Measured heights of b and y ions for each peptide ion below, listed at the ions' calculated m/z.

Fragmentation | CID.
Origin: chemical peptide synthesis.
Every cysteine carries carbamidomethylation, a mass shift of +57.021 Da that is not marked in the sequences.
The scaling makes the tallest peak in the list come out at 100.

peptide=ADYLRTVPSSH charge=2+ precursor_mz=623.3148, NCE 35
peak(243.109, 7) <y2>
peak(310.164, 4) <b5^2>
peak(330.141, 4) <y3>
peak(350.135, 2) <b3>
peak(392.209, 1) <y7^2>
peak(410.222, 2) <b7^2>
peak(427.194, 63) <y4>
peak(463.219, 1) <b4>
peak(526.262, 3) <y5>
peak(530.283, 83) <y9^2>
peak(587.796, 3) <y10^2>
peak(720.367, 6) <b6>
peak(783.411, 5) <y7>
peak(819.436, 100) <b7>
peak(896.495, 3) <y8>
peak(916.489, 5) <b8>
peak(1003.521, 15) <b9>
peak(1059.558, 1) <y9>
peak(1090.553, 42) <b10>

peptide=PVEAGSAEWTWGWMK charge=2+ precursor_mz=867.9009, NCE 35
peak(278.153, 9) <y2>
peak(326.171, 24) <b3>
peak(397.208, 26) <b4>
peak(454.230, 9) <b5>
peak(464.233, 23) <y3>
peak(497.734, 1) <y7^2>
peak(521.254, 59) <y4>
peak(541.262, 15) <b6>
peak(597.774, 2) <y9^2>
peak(612.299, 16) <b7>
peak(669.800, 2) <y11^2>
peak(705.319, 5) <y12^2>
peak(707.333, 62) <y5>
peak(741.341, 42) <b8>
peak(769.840, 23) <y13^2>
peak(808.381, 74) <y6>
peak(819.375, 5) <y14^2>
peak(927.421, 30) <b9>
peak(994.460, 100) <y7>
peak(1028.468, 25) <b10>
peak(1123.503, 90) <y8>
peak(1194.540, 65) <y9>
peak(1214.548, 20) <b11>
peak(1271.569, 21) <b12>
peak(1281.572, 57) <y10>
peak(1338.594, 87) <y11>
peak(1409.631, 62) <y12>
peak(1457.648, 22) <b13>
peak(1538.673, 56) <y13>
peak(1588.689, 13) <b14>
peak(1637.742, 2) <y14>

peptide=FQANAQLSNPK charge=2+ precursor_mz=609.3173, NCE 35
peak(244.166, 13) <y2>
peak(276.134, 28) <b2>
peak(347.171, 10) <b3>
peak(358.208, 15) <y3>
peak(436.235, 2) <y8^2>
peak(445.241, 20) <y4>
peak(461.214, 6) <b4>
peak(471.754, 3) <y9^2>
peak(532.251, 8) <b5>
peak(558.325, 20) <y5>
peak(660.310, 4) <b6>
peak(686.383, 21) <y6>
peak(757.420, 21) <y7>
peak(773.394, 9) <b7>
peak(860.426, 6) <b8>
peak(871.463, 29) <y8>
peak(942.500, 100) <y9>
peak(974.469, 12) <b9>
peak(1070.559, 6) <y10>
peak(1071.522, 8) <b10>

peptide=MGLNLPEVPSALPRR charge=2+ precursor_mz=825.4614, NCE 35
peak(302.153, 5) <b3>
peak(331.220, 5) <y2>
peak(398.743, 18) <y7^2>
peak(416.196, 15) <b4>
peak(428.273, 11) <y3>
peak(448.277, 26) <y8^2>
peak(512.799, 8) <y9^2>
peak(529.280, 29) <b5>
peak(541.357, 15) <y4>
peak(561.325, 63) <y10^2>
peak(612.394, 5) <y5>
peak(617.867, 27) <y11^2>
peak(626.333, 6) <b6>
peak(674.888, 31) <y12^2>
peak(699.426, 6) <y6>
peak(731.430, 44) <y13^2>
peak(738.406, 18) <b14^2>
peak(755.376, 26) <b7>
peak(759.941, 23) <y14^2>
peak(796.479, 100) <y7>
peak(854.444, 24) <b8>
peak(895.547, 74) <y8>
peak(951.497, 5) <b9>
peak(1024.590, 8) <y9>
peak(1038.529, 3) <b10>
peak(1109.566, 5) <b11>
peak(1121.643, 84) <y10>
peak(1222.650, 10) <b12>
peak(1234.727, 8) <y11>
peak(1319.703, 2) <b13>
peak(1348.770, 6) <y12>
peak(1461.854, 2) <y13>
peak(1475.804, 37) <b14>

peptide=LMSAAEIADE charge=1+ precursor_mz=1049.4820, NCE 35
peak(334.124, 1) <y3>
peak(403.201, 1) <b4>
peak(447.209, 5) <y4>
peak(474.238, 5) <b5>
peak(576.251, 9) <y5>
peak(603.281, 36) <b6>
peak(647.288, 9) <y6>
peak(716.365, 95) <b7>
peak(718.325, 8) <y7>
peak(787.402, 77) <b8>
peak(805.357, 24) <y8>
peak(902.429, 100) <b9>
peak(936.398, 2) <y9>